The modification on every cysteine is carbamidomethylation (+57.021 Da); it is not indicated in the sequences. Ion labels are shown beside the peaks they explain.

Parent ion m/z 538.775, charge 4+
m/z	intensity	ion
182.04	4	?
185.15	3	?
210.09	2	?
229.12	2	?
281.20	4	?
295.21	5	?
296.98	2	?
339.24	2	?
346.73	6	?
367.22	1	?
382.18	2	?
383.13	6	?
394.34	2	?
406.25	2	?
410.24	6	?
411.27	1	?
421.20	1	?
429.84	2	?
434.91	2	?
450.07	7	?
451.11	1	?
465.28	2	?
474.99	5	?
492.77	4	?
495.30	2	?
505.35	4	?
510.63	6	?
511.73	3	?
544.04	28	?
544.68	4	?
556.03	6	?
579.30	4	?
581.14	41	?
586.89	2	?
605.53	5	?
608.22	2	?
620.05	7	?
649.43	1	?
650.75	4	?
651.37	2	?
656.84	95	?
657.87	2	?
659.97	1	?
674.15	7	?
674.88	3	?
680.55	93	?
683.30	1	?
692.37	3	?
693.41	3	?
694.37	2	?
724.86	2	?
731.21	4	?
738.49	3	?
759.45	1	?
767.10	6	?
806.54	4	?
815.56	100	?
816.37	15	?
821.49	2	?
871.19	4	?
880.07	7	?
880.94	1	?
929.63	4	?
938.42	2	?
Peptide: not identified

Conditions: Species in the dataset: Mus musculus and Rattus norvegicus. Sample details: material: brain membrane fraction; treatment: affinity purification with anti-PTPRS; method: Orbitrap Elite, CID top10. Digestion protease: trypsin. The technique used to fragment the peptides was CID. Fragment tolerance: 0.5 m/z.